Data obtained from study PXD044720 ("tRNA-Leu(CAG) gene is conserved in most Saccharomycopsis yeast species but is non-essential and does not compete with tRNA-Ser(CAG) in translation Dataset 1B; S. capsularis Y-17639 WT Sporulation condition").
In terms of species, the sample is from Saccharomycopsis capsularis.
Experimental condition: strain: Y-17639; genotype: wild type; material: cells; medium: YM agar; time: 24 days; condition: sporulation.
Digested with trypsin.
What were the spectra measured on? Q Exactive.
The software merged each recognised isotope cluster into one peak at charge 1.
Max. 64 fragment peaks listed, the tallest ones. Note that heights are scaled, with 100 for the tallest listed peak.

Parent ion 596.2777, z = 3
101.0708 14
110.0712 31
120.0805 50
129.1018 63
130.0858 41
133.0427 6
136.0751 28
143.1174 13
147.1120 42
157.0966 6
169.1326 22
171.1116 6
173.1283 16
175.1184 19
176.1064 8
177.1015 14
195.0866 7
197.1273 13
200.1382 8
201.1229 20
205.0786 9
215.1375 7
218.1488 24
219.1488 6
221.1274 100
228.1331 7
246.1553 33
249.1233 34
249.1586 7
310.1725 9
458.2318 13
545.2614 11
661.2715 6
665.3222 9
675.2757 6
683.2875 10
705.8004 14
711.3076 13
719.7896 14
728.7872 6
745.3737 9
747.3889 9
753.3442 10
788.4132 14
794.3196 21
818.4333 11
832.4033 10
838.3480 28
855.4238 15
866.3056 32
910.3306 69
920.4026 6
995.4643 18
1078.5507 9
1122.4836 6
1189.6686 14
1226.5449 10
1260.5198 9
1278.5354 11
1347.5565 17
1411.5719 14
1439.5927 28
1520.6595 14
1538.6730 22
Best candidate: TFVGHTNDVLSC(+57.02)SIAK with a potassium ion in place of a proton (+37.956 Da); the site is not settled
Confidence in the match: low, 40%
Fragment assignments:
ion	m/z
y1+	147.1120
y2+	218.1488
y6+	665.3222
y14+	1538.6730
b2+	249.1233
b8+	910.3306
b10+	1122.4836
b13++	728.7872
y1-H2O+	129.1018
y1-NH3+	130.0858
y2-H2O+	200.1382
y2-NH3+	201.1229
y12-NH3++	683.2875
y13-H2O++	711.3076
y14-H2O+	1520.6595
b13-NH3+	1439.5927
b13-H2O++	719.7896
a2+	221.1274
internal VG	157.0966
internal GH	195.0866
immonium H	110.0712
immonium F	120.0805
immonium C(cam)	133.0427